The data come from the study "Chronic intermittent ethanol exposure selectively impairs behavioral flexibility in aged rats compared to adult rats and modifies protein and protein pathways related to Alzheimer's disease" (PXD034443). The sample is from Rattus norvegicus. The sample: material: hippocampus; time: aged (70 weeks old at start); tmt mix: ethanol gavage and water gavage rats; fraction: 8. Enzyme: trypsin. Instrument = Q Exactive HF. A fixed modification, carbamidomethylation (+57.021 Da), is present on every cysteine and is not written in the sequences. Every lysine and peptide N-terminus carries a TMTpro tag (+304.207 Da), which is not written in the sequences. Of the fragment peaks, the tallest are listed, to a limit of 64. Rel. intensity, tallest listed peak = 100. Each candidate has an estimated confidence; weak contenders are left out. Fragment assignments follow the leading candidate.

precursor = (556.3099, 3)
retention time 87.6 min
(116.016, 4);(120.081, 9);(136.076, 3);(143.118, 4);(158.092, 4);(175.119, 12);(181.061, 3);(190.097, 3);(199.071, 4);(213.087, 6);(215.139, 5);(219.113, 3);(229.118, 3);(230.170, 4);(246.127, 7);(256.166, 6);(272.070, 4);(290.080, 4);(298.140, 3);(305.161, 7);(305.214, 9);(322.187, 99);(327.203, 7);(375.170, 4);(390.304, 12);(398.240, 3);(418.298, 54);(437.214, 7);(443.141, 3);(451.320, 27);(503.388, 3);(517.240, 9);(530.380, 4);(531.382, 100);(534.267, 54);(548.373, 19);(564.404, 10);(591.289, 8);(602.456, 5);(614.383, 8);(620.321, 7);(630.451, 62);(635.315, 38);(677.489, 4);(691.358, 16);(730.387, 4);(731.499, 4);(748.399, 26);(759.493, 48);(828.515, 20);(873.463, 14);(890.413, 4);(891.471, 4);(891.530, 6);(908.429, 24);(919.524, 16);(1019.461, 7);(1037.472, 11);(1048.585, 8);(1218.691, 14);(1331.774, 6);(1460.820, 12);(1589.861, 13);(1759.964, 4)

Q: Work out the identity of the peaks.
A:
120.081,imm F
158.092,y1-NH3
175.119,y1
213.087,PD internal
215.139,LT internal
219.113,y3 2+
229.118,VE internal
272.070,EC-H2O internal
290.080,EC internal
305.161,y2-NH3
305.214,intact tag
322.187,y2
375.170,CLT internal
390.304,a1
418.298,b1
437.214,y3
503.388,a2
517.240,y4-NH3
531.382,b2
534.267,y4
602.456,a3
630.451,b3
635.315,y5
730.387,y6-H2O
731.499,a4
748.399,y6
759.493,b4
890.413,y7-H2O
891.530,a5
908.429,y7
919.524,b5
1019.461,y8-H2O
1037.472,y8

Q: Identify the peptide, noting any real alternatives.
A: ILVECLTPDFR (0.99)

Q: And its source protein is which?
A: Lipoyl synthase, mitochondrial (Lias, Q5XIH4), residues 206 to 216.

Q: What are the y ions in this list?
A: y1, y2, y3, y4, y5, y6, y7 and y8.